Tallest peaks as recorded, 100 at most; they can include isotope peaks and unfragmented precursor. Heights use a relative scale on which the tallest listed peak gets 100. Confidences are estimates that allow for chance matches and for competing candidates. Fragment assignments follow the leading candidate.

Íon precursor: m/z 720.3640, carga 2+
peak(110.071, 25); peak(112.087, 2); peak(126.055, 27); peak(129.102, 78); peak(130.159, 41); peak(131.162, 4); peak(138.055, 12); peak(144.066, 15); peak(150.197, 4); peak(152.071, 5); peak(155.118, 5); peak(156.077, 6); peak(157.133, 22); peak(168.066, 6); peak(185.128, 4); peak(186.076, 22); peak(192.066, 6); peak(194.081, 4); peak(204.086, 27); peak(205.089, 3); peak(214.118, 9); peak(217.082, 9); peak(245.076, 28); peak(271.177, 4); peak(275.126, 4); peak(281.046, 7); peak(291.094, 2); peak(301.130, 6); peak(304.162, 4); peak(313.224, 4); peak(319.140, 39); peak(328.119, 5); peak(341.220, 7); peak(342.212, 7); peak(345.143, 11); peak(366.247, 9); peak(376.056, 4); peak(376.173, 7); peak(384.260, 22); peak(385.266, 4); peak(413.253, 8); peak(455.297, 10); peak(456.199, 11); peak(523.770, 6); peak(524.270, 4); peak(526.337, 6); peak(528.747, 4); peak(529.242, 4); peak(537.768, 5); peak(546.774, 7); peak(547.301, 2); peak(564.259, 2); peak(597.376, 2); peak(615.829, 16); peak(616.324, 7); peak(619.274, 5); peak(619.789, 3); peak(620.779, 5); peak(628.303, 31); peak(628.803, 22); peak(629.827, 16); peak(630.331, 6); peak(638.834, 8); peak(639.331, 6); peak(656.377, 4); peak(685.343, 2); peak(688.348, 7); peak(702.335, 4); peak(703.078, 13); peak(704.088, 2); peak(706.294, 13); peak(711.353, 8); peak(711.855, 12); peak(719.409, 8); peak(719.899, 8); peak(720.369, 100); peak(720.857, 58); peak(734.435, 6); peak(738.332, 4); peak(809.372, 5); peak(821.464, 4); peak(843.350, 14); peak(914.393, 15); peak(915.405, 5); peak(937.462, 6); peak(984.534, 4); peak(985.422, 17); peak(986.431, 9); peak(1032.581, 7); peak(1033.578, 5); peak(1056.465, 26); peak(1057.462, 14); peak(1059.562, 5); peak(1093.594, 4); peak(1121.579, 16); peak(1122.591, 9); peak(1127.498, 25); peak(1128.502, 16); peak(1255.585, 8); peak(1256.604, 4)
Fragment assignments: 319.140: y2 +HY | 456.199: y3 +H | 619.274: y4 +Y | 706.294: y5 +S | 843.350: y6 +H | 914.393: y7 +A | 985.422: y8 +A | 1056.465: y9 +A | 528.747: y9++ | 1127.498: y10 +A | 564.259: y10++ | 1255.585: y11 +K | 628.303: y11++ | 185.128: b2 +AI | 313.224: b3 +K | 384.260: b4 +A | 455.297: b5 +A | 526.337: b6 +A | 597.376: b7 +A | 734.435: b8 +H | 821.464: b9 +S | 984.534: b10 +Y | 1121.579: b11 +H | 629.827: b12++ +H | 301.130: y2-H2O | 619.789: y11-NH3++ | 366.247: b4-H2O | 157.133: a2 | 1093.594: a11 | 711.353: parent-H2O++ | 711.855: parent-NH3++ | 214.118: internal AAA | 271.177: internal KAA | 275.126: internal HH | 342.212: internal KAAA | 110.071: imm. H | 385.266: b4 13C | 628.803: y11++ 13C | 630.331: b12++ 13C | 986.431: y8 13C | 1057.462: y9 13C | 1122.591: b11 13C | 1128.502: y10 13C
Potential peptides: {"AIKAAAAHSYHHY": 0.99}
Mods: none
Calculated monoisotopic mass: 1438.7106 Da
Precursor error: +2.0 ppm
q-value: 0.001
Protein: Cuticle protein 65-like (LOC103514026, A0A1S3DAU1)
Species: Diaphorina citri
Observed mass: 1438.713 Da

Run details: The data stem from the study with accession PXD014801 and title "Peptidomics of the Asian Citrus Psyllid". Source species: Diaphorina citri. The experiment did not involve protease digestion of the sample. The data come from Orbitrap Fusion Lumos.